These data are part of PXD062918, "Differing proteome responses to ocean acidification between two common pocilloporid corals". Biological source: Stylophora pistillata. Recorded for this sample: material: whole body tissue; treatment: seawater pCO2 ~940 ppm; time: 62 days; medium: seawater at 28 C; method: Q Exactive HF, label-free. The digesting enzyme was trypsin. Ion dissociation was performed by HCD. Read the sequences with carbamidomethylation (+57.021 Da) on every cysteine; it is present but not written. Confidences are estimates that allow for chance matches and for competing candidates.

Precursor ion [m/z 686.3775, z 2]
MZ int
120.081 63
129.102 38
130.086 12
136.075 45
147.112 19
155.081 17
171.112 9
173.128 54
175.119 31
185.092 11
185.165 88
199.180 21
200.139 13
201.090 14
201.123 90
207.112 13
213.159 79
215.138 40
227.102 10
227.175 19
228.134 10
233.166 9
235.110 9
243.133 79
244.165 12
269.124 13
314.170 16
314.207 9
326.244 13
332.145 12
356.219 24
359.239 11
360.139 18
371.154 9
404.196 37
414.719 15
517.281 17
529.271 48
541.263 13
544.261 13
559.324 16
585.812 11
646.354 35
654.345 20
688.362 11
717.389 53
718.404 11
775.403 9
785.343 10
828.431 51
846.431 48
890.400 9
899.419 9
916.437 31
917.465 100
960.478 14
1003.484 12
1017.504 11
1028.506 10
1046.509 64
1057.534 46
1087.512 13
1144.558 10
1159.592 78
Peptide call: VILEAEASAEAIR - high, 99%
PTMs: none
Explained intensity: 38%
Source protein: Flotillin-1 (Flo-1, A0A2B4SGY9)
Residues: 307-319
Organism: Stylophora pistillata
Measured neutral mass: 1370.740 Da
What each peak is:
ion	m/z
y1	175.119
y3	359.239
y5	559.324
y6	646.354
y7	717.389
y8	846.431
y9	917.465
y10	1046.509
y11	1159.592
b2	213.159
b3	326.244
y10-H2O	1028.506
a2	185.165
int. LEA	314.170
int. ILE	356.219